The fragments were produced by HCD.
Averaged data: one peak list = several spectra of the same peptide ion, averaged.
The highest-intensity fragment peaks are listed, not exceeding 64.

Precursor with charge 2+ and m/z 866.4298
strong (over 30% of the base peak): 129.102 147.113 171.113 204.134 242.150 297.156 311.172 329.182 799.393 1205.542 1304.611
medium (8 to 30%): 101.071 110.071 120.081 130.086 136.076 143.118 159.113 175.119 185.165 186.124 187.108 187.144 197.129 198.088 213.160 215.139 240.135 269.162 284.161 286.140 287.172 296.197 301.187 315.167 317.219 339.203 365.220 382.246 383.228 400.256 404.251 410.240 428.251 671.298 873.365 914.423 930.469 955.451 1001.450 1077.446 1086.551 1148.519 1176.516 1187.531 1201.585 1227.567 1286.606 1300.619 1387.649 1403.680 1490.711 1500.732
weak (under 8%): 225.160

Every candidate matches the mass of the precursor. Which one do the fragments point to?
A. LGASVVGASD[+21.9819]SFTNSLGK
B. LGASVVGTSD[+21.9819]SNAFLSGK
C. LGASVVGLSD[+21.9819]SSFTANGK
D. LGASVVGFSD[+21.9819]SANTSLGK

D, i.e. LGASVVGFSD[+21.9819]SANTSLGK.

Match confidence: secure
Identified fragments: y12 1205.54, b2 171.11, y2 204.13, y13 1304.61, b4-H2O 311.17, b3 242.15, y1-H2O 129.10, b4 329.18, y1 147.11, a5 400.26, b5-H2O 410.24, y10 1001.45, y1-NH3 130.09, F immonium 120.08, y2-NH3 187.11, y3 317.22, int. GASV 315.17, y11 1148.52, b10 955.45, y2-H2O 186.12, a2 143.12, a4 301.19, y12-H2O 1187.53, y14 1403.68, b5 428.25, y4 404.25, y15 1490.71, b13 1227.57, y13-H2O 1286.61, y9 914.42